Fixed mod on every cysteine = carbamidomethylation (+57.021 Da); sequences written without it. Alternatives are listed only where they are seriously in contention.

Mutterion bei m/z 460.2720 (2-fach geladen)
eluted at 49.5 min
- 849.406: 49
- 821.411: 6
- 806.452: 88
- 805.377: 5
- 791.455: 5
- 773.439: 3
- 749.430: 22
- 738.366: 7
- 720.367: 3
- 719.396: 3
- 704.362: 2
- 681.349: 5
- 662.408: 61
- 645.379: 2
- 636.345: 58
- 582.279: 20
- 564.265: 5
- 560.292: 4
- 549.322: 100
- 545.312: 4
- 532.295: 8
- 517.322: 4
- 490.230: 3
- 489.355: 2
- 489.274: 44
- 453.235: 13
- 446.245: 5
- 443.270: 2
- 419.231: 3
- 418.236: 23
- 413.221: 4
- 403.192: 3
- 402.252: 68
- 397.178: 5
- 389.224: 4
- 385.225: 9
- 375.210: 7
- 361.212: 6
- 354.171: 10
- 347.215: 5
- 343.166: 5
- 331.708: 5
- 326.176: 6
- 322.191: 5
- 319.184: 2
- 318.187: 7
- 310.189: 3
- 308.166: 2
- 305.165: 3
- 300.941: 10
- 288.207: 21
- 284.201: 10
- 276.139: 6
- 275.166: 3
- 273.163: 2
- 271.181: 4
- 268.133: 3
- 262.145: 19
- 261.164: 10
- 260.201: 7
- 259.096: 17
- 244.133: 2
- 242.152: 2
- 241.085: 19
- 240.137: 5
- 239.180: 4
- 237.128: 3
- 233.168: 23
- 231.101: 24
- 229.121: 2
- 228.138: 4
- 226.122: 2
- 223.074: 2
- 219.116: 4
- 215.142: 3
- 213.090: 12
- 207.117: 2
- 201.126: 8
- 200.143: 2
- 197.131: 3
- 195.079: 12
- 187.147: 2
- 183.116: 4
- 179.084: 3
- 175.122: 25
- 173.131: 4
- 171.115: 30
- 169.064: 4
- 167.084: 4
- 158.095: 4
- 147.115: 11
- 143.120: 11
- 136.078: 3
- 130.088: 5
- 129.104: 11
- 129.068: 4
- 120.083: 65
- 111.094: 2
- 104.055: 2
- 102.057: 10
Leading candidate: IGLFAGVDK (confidence 0.99)
Modifications: none
Bond coverage: 8 of 8
Protein: 3-hydroxyacyl-[acyl-carrier-protein] dehydratase FabZ (fabZ, A0A1D2K5T4)
Protein positions: 81-89
Organism: Brochothrix thermosphacta
Precursor neutral mass: 918.529 Da
Residues whose order the peaks leave open: none
Peaks accounted for:
| m/z | ion |
|---|---|
| 147.115 | y(1) |
| 262.145 | y(2) |
| 361.212 | y(3) |
| 418.236 | y(4) |
| 489.274 | y(5) |
| 636.345 | y(6) |
| 749.430 | y(7) |
| 806.452 | y(8) |
| 171.115 | b(2) |
| 284.201 | b(3) |
| 129.104 | y(1)-H2O |
| 130.088 | y(1)-NH3 |
| 244.133 | y(2)-H2O |
| 143.120 | a(2) |
| 228.138 | AGV internal |
| 276.139 | FAG internal |
| 318.187 | GLF internal |
| 343.166 | AGVD internal |
| 375.210 | FAGV internal |
| 389.224 | GLFA internal |
| 120.083 | immonium F |
Another precursor seems to contribute: EELFNLR [z=2] - y(1) 175.122, b(2) 259.096, y(2) 288.207, y(3) 402.252, y(4) 549.322, y(5) 662.408, y(6) 791.455

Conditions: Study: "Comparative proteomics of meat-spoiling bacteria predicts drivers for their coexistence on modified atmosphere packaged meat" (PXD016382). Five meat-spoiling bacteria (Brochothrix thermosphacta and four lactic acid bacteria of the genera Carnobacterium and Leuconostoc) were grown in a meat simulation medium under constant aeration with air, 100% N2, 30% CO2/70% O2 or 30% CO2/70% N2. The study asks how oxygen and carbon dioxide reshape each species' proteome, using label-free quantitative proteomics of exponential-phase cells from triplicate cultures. Recorded for this sample: material: bacterial cells; medium: meat simulation medium; time: exponential growth phase. Peptides were generated by digestion with trypsin. Instrument used: Q Exactive HF-X. Fragmentation used: HCD.